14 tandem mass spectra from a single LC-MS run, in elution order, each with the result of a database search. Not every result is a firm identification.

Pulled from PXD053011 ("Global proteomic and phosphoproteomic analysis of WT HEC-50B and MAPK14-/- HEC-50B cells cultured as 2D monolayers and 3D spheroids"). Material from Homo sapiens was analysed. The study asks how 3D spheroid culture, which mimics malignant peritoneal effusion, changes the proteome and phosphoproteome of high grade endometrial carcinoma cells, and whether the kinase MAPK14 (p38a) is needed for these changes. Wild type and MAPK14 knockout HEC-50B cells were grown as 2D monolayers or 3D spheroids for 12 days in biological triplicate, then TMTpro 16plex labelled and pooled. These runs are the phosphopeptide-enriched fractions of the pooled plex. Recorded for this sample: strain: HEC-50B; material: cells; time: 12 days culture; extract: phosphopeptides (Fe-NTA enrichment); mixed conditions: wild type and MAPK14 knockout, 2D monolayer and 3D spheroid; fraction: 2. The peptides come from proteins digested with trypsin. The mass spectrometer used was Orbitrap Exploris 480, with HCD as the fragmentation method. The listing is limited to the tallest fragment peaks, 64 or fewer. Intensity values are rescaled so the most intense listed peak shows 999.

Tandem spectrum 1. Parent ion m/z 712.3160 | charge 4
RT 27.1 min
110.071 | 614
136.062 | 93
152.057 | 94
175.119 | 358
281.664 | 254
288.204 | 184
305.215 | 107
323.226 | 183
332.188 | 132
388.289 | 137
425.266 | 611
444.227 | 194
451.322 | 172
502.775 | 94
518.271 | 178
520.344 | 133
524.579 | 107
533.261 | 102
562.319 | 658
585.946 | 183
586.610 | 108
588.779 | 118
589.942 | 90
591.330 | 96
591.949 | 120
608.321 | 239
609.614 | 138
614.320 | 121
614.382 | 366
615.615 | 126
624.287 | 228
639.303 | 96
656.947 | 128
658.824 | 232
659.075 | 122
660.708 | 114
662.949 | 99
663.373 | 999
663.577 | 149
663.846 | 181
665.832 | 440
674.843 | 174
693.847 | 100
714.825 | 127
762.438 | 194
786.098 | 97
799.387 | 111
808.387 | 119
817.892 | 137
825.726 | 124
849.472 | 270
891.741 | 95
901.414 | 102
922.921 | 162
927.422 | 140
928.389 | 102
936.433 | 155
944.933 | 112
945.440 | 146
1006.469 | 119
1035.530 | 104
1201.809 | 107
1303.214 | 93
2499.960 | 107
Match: (tmtpro)-ERREEQT(ph)DTS(ph)DGESVTHHIR, probability 60%; or (tmtpro)-ERREEQT(ph)DT(ph)SDGESVTHHIR, probability 35%
Protein match: Guanine nucleotide-binding protein-like 1 (GNL1, P36915) | Residues: 42-61 | Precursor neutral mass: 2845.235 Da
What each peak is, taking the likeliest candidate: 175.119 [y1], 288.204 [y2], 425.266 [y3], 562.319 [y4], 281.664 [y4++], 663.373 [y5], 332.188 [y5++], 762.438 [y6], 849.472 [y7], 1035.530 [y9], 518.271 [y9++], 502.775 [b5++], 714.825 [b8++], 608.321 [b7-H3PO4++], 665.832 [b8-H3PO4++], 110.071 [H immonium], 305.215 [tag ion]

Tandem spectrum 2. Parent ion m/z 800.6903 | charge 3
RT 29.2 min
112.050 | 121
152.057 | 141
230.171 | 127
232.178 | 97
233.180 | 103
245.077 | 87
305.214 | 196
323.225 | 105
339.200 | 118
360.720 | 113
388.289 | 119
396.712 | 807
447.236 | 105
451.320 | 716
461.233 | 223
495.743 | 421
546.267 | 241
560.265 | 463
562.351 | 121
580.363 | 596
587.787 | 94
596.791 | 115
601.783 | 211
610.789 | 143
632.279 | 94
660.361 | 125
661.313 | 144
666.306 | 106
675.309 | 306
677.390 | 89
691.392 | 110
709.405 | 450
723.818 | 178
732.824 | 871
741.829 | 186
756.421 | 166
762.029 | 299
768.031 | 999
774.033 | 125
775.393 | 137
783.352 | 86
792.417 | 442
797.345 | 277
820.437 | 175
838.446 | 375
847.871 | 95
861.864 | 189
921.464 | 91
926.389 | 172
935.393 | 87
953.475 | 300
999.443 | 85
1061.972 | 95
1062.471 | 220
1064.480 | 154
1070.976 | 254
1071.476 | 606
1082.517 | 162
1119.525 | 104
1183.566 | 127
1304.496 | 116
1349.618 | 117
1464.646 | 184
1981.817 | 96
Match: (tmtpro)-RSEDES(ph)ETEDEEEK(tmtpro), probability 99%
Calculated mass: 2399.0510 Da | Matched intensity: 67% | Cleavages seen: 10 of 13 | Protein match: DNA replication licensing factor MCM3 (MCM3, P25205) | Residues: 667-680 | Precursor neutral mass: 2399.049 Da
What each peak is: 451.320 [y1], 580.363 [y2], 709.405 [y3], 838.446 [y4], 953.475 [y5], 1082.517 [y6], 1183.566 [y7], 677.390 [b3], 339.200 [b3++], 792.417 [b4], 396.712 [b4++], 921.464 [b5], 461.233 [b5++], 562.351 [y2-H2O], 691.392 [y3-H2O], 820.437 [y4-H2O], 660.361 [b3-NH3], 775.393 [b4-NH3], 495.743 [b6-H3PO4++], 1119.525 [b7-H3PO4], 560.265 [b7-H3PO4++], 610.789 [b8-H3PO4++], 1349.618 [b9-H3PO4], 675.309 [b9-H3PO4++], 1464.646 [b10-H3PO4], 732.824 [b10-H3PO4++], 797.345 [b11-H3PO4++], 861.864 [b12-H3PO4++], 926.389 [b13-H3PO4++], 768.031 [precursor-H3PO4+++], 245.077 [internal ED], 305.214 [tag ion]

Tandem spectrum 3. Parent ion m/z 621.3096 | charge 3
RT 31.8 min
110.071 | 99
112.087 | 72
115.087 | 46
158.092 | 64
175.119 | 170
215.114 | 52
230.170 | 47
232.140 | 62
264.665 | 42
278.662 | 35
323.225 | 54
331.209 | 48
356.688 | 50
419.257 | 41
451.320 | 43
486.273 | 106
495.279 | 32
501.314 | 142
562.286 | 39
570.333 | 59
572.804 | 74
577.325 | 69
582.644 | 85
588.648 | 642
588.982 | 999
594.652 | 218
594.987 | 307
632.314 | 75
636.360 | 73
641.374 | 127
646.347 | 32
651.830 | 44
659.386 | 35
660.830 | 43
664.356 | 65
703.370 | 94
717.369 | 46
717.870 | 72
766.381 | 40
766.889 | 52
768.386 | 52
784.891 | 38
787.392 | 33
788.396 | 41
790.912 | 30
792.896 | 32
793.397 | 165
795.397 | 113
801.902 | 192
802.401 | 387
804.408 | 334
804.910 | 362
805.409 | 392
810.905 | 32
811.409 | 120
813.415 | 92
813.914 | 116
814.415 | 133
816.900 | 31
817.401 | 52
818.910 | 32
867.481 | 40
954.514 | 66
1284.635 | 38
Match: (tmtpro)-GTGGSESSRAS(ph)GLVGR, probability 90%
Calculated mass: 1860.9016 Da | Matched intensity: 43% | Cleavages seen: 8 of 15 | Protein match: SUN domain-containing protein 2 (SUN2, Q9UH99) | Residues: 106-121 | Precursor neutral mass: 1860.907 Da
What each peak is: 175.119 [y1], 232.140 [y2], 331.209 [y3], 501.314 [y5], 577.325 [b4], 664.356 [b5], 793.397 [b6], 562.286 [b9++], 158.092 [y1-NH3], 215.114 [y2-NH3], 570.333 [y6-H3PO4], 641.374 [y7-H3PO4], 486.273 [y10-H3PO4++], 646.347 [b5-H2O], 632.314 [b11-H3PO4++], 660.830 [b12-H3PO4++], 717.369 [b13-H3PO4++], 636.360 [a5], 588.648 [precursor-H3PO4+++], 112.087 [R-NH3 immonium], 588.982 [precursor-H3PO4+++ iso1], 717.870 [b13-H3PO4++ iso1]

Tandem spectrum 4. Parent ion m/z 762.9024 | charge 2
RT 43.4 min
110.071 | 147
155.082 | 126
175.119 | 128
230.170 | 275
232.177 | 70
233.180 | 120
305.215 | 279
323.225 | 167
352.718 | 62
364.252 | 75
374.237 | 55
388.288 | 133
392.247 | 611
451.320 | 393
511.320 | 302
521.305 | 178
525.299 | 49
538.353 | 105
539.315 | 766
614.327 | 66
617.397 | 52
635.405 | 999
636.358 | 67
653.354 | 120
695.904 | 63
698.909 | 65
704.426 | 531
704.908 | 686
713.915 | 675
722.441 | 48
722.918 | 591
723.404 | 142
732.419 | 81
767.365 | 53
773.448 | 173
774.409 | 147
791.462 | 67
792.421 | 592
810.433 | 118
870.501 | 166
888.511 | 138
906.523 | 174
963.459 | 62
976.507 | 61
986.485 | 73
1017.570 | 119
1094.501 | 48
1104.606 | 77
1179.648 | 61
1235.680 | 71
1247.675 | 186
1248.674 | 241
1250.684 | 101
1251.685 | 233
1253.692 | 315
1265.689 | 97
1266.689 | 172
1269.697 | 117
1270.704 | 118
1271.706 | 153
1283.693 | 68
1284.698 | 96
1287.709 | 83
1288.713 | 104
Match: (tmtpro)-SFPSS(ph)PSK(tmtpro), probability 98%
Calculated mass: 1523.7882 Da | Matched intensity: 49% | Cleavages seen: 6 of 7 | Protein match: Histone-lysine N-methyltransferase EHMT2 (EHMT2, Q96KQ7) | Residues: 115-122 | Precursor neutral mass: 1523.790 Da
What each peak is: 451.320 [y1], 538.353 [y2], 635.405 [y3], 986.485 [y6], 392.247 [b1], 539.315 [b2], 723.404 [b4], 617.397 [y3-H2O], 704.426 [y4-H3PO4], 352.718 [y4-H3PO4++], 791.462 [y5-H3PO4], 888.511 [y6-H3PO4], 521.305 [b2-H2O], 792.421 [b5-H3PO4], 976.507 [b7-H3PO4], 364.252 [a1], 511.320 [a2], 713.915 [precursor-H3PO4++], 305.215 [tag ion]

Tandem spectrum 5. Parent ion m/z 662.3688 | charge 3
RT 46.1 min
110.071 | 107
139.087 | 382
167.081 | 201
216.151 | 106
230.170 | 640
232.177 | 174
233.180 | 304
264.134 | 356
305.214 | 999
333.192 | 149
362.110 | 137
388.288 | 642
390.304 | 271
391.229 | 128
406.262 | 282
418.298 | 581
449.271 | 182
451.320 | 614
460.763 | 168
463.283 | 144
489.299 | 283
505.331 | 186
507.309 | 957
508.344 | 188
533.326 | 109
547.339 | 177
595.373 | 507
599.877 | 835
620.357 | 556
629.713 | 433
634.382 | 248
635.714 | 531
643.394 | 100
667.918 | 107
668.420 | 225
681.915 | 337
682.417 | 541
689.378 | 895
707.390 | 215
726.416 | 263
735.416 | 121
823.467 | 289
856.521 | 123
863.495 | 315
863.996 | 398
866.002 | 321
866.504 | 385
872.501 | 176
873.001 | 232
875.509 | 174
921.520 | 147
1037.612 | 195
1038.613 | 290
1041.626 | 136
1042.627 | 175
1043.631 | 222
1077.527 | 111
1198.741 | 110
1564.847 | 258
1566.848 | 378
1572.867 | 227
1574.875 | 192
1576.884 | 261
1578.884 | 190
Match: (tmtpro)-LSDS(ph)PSMK(tmtpro)K(tmtpro), probability 98%
Calculated mass: 1984.0886 Da | Matched intensity: 30% | Cleavages seen: 5 of 8 | Protein match: Polymerase delta-interacting protein 3 (POLDIP3, Q9BY77) | Residues: 365-373 | Precursor neutral mass: 1984.085 Da
What each peak is: 451.320 [y1], 1198.741 [y5], 599.877 [y5++], 418.298 [b1], 505.331 [b2], 620.357 [b3], 634.382 [y6-H3PO4++], 735.416 [y8-H3PO4++], 689.378 [b4-H3PO4], 390.304 [a1], 629.713 [precursor-H3PO4+++], 305.214 [tag ion]

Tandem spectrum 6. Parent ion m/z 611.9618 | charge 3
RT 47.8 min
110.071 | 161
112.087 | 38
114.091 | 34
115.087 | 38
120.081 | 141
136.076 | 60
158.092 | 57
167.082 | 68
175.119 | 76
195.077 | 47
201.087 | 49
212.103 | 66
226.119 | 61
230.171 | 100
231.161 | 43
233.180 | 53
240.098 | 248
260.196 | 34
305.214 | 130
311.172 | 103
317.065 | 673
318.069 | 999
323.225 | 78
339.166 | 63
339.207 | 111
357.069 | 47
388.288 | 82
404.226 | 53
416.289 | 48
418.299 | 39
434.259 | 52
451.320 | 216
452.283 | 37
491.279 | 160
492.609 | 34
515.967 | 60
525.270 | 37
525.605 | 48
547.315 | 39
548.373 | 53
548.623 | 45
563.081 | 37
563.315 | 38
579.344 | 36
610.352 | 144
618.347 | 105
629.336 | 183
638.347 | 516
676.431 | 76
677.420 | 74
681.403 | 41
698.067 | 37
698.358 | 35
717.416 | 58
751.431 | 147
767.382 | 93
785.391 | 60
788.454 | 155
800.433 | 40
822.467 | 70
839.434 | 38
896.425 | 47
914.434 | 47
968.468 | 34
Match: (tmtpro)-EGFLAESS(ph)PQTQR, probability 85%; or (tmtpro)-EGFLAES(ph)SPQTQR, probability 10%
Calculated mass: 1832.8630 Da | Matched intensity: 29% | Cleavages seen: 8 of 12 | Protein match: Ankyrin repeat and SAM domain-containing protein 3 (ANKS3, Q6ZW76) | Residues: 409-421 | Precursor neutral mass: 1832.864 Da
What each peak is, taking the likeliest candidate: 175.119 [y1], 404.226 [y3], 629.336 [y5], 434.259 [b1], 491.279 [b2], 638.347 [b3], 751.431 [b4], 822.467 [b5], 158.092 [y1-NH3], 698.358 [y6-H3PO4], 785.391 [y7-H3PO4], 914.434 [y8-H3PO4], 610.352 [a3], 112.087 [R-NH3 immonium], 120.081 [F immonium], 305.214 [tag ion]

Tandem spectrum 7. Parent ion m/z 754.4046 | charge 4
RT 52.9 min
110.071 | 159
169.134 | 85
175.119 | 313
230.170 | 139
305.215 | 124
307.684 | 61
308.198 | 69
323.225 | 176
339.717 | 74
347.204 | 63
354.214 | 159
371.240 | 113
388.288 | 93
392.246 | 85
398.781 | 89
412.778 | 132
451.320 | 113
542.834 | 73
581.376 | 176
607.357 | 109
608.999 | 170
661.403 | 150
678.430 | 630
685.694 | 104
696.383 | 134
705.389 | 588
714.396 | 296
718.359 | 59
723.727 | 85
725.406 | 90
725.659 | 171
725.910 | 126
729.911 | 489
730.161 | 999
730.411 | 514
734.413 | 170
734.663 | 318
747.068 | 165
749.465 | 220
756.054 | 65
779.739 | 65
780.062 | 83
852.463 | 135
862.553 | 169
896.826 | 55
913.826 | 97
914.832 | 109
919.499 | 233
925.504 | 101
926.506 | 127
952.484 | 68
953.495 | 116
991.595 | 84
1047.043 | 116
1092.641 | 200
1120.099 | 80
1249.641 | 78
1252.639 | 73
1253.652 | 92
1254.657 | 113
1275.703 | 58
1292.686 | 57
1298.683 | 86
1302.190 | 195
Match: (tmtpro)-SK(tmtpro)PYEGSQRNS(ph)TELAPPLPVR, probability 65%; or (tmtpro)-SK(tmtpro)PYEGS(ph)QRNSTELAPPLPVR, probability 30%
Protein match: Dedicator of cytokinesis protein 5 (DOCK5, Q9H7D0) | Residues: 1824-1844 | Precursor neutral mass: 3013.589 Da
What each peak is, taking the likeliest candidate: 175.119 [y1], 371.240 [y3], 581.376 [y5], 678.430 [y6], 339.717 [y6++], 749.465 [y7], 862.553 [y8], 991.595 [y9], 1092.641 [y10], 392.246 [b1], 412.778 [b2++], 542.834 [b4++], 607.357 [b5++], 718.359 [b13+++], 756.054 [b14+++], 354.214 [y3-NH3], 661.403 [y6-NH3], 1275.703 [y12-H3PO4], 852.463 [y16-H3PO4++], 1047.043 [y19-H3PO4++], 734.413 [b8-H2O++], 1120.099 [b15-H3PO4++], 729.911 [precursor-H3PO4++++], 308.198 [internal PPL], 305.215 [tag ion], 730.161 [precursor-H3PO4++++ iso1], 730.411 [precursor-H3PO4++++ iso2]

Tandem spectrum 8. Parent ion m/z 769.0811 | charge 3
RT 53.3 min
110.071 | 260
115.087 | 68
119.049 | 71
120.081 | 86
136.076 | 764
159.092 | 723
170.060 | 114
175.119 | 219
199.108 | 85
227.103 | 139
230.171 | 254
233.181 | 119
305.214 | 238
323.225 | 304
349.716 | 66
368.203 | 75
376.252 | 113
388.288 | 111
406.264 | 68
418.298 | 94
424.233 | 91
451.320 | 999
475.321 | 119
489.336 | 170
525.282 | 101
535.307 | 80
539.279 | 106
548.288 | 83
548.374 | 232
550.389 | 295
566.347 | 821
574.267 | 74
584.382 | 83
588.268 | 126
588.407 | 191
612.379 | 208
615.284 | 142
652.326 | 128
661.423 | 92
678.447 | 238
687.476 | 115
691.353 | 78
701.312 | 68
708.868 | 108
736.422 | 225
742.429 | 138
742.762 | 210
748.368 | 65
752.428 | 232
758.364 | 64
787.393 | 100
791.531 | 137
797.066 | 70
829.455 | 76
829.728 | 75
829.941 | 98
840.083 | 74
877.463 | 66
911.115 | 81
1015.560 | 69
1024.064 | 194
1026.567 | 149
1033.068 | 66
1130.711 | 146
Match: (tmtpro)-TESRS(ph)TEPELIQVK(tmtpro), probability 50%; or (tmtpro)-TES(ph)RSTEPELIQVK(tmtpro), probability 45%
Protein match: Neutral amino acid transporter B(0) (SLC1A5, Q15758) | Residues: 489-502 | Precursor neutral mass: 2304.221 Da
What each peak is, taking the likeliest candidate: 451.320 [y1], 550.389 [y2], 678.447 [y3], 791.531 [y4], 1130.711 [y7], 406.264 [b1], 535.307 [b2], 588.268 [b7++], 701.312 [b9++], 661.423 [y3-NH3], 877.463 [y12-NH3++], 424.233 [b5-H3PO4++], 539.279 [b7-H3PO4++], 652.326 [b9-H3PO4++], 708.868 [b10-H3PO4++], 736.422 [precursor-H3PO4+++], 305.214 [tag ion]

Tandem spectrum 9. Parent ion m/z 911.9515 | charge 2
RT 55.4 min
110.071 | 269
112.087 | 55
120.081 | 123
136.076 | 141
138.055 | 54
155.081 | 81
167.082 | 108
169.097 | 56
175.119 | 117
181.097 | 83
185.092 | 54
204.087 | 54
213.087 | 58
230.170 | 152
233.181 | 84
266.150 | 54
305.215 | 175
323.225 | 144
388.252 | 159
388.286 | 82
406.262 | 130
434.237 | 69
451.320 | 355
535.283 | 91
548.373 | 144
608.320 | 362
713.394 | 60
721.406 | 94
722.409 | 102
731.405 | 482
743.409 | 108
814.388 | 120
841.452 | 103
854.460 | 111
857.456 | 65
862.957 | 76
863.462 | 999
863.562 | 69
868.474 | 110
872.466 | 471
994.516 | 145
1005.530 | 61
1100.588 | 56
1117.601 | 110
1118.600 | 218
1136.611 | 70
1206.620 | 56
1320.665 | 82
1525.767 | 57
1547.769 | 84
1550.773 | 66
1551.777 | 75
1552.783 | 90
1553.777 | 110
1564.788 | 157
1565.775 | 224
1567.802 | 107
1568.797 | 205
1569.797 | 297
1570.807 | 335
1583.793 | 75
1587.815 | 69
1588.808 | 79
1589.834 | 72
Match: (tmtpro)-TSDIFGS(ph)PVTATSR, probability 99%
Calculated mass: 1821.8834 Da | Matched intensity: 25% | Cleavages seen: 8 of 13 | Protein match: Jupiter microtubule associated homolog 2 (JPT2, Q9H910) | Residues: 91-104 | Precursor neutral mass: 1821.888 Da
What each peak is: 175.119 [y1], 434.237 [y4], 535.283 [y5], 731.405 [y7], 406.262 [b1], 608.320 [b3], 721.406 [b4], 868.474 [b5], 713.394 [y7-H2O], 857.456 [y9-H3PO4], 1117.601 [y11-H3PO4], 994.516 [b7-H3PO4], 862.957 [precursor-H3PO4++], 112.087 [R-NH3 immonium], 120.081 [F immonium], 305.215 [tag ion]

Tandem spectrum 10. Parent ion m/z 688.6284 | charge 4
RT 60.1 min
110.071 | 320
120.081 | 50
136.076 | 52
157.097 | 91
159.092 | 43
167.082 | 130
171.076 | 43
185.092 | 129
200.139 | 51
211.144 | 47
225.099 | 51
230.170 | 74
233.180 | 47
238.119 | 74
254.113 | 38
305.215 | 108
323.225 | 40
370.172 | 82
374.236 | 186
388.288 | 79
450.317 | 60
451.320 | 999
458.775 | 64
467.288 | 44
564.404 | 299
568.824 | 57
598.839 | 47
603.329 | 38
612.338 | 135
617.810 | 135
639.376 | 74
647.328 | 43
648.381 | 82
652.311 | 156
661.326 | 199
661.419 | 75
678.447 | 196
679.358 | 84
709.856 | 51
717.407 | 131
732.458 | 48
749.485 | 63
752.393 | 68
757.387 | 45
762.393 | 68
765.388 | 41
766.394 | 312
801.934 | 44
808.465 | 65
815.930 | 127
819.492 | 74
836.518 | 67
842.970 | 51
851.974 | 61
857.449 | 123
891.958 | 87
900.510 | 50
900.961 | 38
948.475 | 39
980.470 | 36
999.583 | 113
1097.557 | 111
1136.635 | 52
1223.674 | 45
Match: (tmtpro)-S(ph)PTLSQVHSPLVTSPSANLK(tmtpro), probability 99%
Calculated mass: 2750.4865 Da | Matched intensity: 72% | Cleavages seen: 12 of 19 | Protein match: B-cell CLL/lymphoma 9-like protein (BCL9L, Q86UU0) | Residues: 934-953 | Precursor neutral mass: 2750.484 Da
What each peak is: 451.320 [y1], 564.404 [y2], 678.447 [y3], 749.485 [y4], 836.518 [y5], 467.288 [y6++], 1097.557 [b7], 617.810 [b8++], 661.326 [b9++], 709.856 [b10++], 766.394 [b11++], 815.930 [b12++], 661.419 [y3-NH3], 732.458 [y4-NH3], 819.492 [y5-NH3], 458.775 [y6-NH3++], 765.388 [b4-H2O], 900.510 [b6-H3PO4], 980.470 [b6-H2O], 999.583 [b7-H3PO4], 1136.635 [b8-H3PO4], 568.824 [b8-H3PO4++], 1223.674 [b9-H3PO4], 612.338 [b9-H3PO4++], 717.407 [b11-H3PO4++], 757.387 [b11-H2O++], 857.449 [b13-H2O++], 900.961 [b14-H2O++], 157.097 [internal SP-CO], 167.082 [internal SP-H2O], 185.092 [internal SP], 211.144 [internal PL], 225.099 [internal HS], 370.172 [internal PSAN], 110.071 [H immonium], 305.215 [tag ion]

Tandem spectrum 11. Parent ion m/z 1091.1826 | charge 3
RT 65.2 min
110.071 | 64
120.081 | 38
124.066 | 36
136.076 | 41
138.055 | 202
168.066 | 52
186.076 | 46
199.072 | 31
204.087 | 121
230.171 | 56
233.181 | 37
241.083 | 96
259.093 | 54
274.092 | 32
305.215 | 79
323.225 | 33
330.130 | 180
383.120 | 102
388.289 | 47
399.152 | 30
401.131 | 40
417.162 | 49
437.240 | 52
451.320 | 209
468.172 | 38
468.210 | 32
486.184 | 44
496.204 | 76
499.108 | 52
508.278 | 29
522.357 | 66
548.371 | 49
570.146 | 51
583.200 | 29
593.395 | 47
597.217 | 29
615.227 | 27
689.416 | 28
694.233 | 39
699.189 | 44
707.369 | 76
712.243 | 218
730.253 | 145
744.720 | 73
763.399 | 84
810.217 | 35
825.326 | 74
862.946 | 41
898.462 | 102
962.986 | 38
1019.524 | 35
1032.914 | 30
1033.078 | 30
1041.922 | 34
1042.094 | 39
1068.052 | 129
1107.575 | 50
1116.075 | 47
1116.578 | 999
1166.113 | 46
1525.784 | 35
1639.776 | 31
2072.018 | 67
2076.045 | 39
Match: (ac)-SEASS(ph)EDLVPPLEAGAAPYREEEEAAK(tmtpro), probability 95%; or (ac)-SEAS(ph)SEDLVPPLEAGAAPYREEEEAAK(tmtpro), probability 5%
Calculated mass: 3270.5142 Da | Matched intensity: 57% | Cleavages seen: 14 of 26 | Protein match: Tumor necrosis factor alpha-induced protein 2 (TNFAIP2, Q03169) | Residues: 2-28 | Precursor neutral mass: 3270.526 Da
What each peak is, taking the likeliest candidate: 451.320 [y1], 522.357 [y2], 593.395 [y3], 1525.784 [y10], 763.399 [y10++], 862.946 [y13++], 898.462 [y14++], 962.986 [y15++], 1019.524 [y16++], 1068.052 [y17++], 1116.578 [y18++], 1166.113 [y19++], 259.093 [b2], 330.130 [b3], 417.162 [b4], 1107.575 [y18-H2O++], 241.083 [b2-H2O], 399.152 [b4-H2O], 486.184 [b5-H3PO4], 615.227 [b6-H3PO4], 730.253 [b7-H3PO4], 810.217 [b7-H2O], 437.240 [internal PPLE], 499.108 [internal SS(ph)ED], 508.278 [internal PPLEA], 136.076 [Y immonium], 305.215 [tag ion]

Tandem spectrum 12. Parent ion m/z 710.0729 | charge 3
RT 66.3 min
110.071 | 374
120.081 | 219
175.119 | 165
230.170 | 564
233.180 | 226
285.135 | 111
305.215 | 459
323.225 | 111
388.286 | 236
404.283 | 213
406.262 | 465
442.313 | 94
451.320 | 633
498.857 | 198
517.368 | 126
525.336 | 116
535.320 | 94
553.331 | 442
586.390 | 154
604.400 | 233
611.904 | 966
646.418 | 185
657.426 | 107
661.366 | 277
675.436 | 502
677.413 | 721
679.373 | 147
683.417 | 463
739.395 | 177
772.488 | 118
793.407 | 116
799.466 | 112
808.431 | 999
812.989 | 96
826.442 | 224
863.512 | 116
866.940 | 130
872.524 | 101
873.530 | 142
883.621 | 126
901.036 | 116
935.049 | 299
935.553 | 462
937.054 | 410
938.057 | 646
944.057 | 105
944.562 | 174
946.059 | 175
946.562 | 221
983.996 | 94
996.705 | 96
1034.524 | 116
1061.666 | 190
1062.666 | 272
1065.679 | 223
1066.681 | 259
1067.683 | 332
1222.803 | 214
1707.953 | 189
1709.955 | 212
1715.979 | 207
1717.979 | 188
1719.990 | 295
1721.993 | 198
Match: (tmtpro)-TFWS(ph)PELK(tmtpro)K(tmtpro), probability 99%
Calculated mass: 2127.1951 Da | Matched intensity: 42% | Cleavages seen: 6 of 8 | Precursor neutral mass: 2127.197 Da
What each peak is: 451.320 [y1], 883.621 [y2], 442.313 [y2++], 996.705 [y3], 498.857 [y3++], 1222.803 [y5], 611.904 [y5++], 406.262 [b1], 553.331 [b2], 646.418 [y6-H3PO4++], 812.989 [y8-H3PO4++], 535.320 [b2-H2O], 808.431 [b4-H3PO4], 1034.524 [b6-H3PO4], 525.336 [a2], 677.413 [precursor-H3PO4+++], 657.426 [internal ELK(tmtpro)-H2O], 675.436 [internal ELK(tmtpro)], 772.488 [internal PELK(tmtpro)], 120.081 [F immonium], 305.215 [tag ion]

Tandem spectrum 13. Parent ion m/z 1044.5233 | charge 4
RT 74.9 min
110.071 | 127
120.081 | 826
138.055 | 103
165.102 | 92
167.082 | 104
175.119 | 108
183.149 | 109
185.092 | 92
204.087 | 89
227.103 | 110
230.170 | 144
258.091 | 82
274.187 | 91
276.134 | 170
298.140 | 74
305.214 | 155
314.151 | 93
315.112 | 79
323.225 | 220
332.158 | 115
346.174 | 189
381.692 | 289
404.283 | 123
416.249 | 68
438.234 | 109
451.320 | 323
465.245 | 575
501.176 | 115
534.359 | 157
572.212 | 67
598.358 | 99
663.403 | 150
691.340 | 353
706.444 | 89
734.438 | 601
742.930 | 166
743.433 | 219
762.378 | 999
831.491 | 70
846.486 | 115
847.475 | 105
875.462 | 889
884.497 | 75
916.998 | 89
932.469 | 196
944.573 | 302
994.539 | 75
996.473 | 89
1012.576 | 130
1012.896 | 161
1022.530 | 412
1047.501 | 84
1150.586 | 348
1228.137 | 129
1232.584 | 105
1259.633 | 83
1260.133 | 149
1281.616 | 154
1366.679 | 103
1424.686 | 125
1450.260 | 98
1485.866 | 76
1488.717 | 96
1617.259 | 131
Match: (tmtpro)-VTTGAPIPC(cam)GADAVVQVEDTELIRESDDGTEELEVR, probability 90%
Calculated mass: 4174.0548 Da | Matched intensity: 19% | Cleavages seen: 10 of 35 | Protein match: Gephyrin (GPHN, Q9NQX3) | Residues: 411-446 | Precursor neutral mass: 4174.064 Da
What each peak is: 175.119 [y1], 274.187 [y2], 438.234 [y7++], 932.469 [y8], 1047.501 [y9], 404.283 [b1], 663.403 [b4], 734.438 [b5], 831.491 [b6], 944.573 [b7], 706.444 [a5], 315.112 [internal PC(cam)G], 501.176 [internal PC(cam)GAD], 572.212 [internal PC(cam)GADA], 305.214 [tag ion]

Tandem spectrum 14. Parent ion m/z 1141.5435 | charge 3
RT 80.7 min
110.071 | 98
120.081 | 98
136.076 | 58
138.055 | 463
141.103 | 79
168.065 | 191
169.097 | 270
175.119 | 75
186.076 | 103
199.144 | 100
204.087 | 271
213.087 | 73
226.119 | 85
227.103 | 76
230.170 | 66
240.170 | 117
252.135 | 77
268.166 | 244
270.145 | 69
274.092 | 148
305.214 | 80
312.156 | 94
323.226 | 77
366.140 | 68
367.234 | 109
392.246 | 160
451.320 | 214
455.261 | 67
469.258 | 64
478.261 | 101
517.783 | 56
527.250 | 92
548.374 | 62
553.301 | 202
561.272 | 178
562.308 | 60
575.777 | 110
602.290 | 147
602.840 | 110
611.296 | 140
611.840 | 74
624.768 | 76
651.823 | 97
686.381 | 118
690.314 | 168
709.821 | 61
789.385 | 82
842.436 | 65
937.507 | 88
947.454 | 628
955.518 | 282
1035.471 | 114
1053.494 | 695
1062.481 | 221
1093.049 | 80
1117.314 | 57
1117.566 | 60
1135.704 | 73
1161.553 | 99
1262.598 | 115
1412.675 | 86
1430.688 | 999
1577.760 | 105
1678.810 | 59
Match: (tmtpro)-SPSQS(ph)S(ph)LPAVVVETFPATVNGTVEGGSGAGR, probability 25%; or (tmtpro)-SPS(ph)QSS(ph)LPAVVVETFPATVNGTVEGGSGAGR, probability 20%; or (tmtpro)-SPS(ph)QS(ph)SLPAVVVETFPATVNGTVEGGSGAGR, probability 15%
Precursor neutral mass: 3421.609 Da
What each peak is, taking the likeliest candidate: 175.119 [y1], 561.272 [y7], 690.314 [y8], 789.385 [y9], 947.454 [y11], 392.246 [b1], 1412.675 [y16-NH3], 686.381 [b4-H2O], 1053.494 [b7-H3PO4], 252.135 [internal PAT-H2O], 268.166 [internal PAV], 270.145 [internal PAT], 367.234 [internal PAVV], 120.081 [F immonium], 305.214 [tag ion]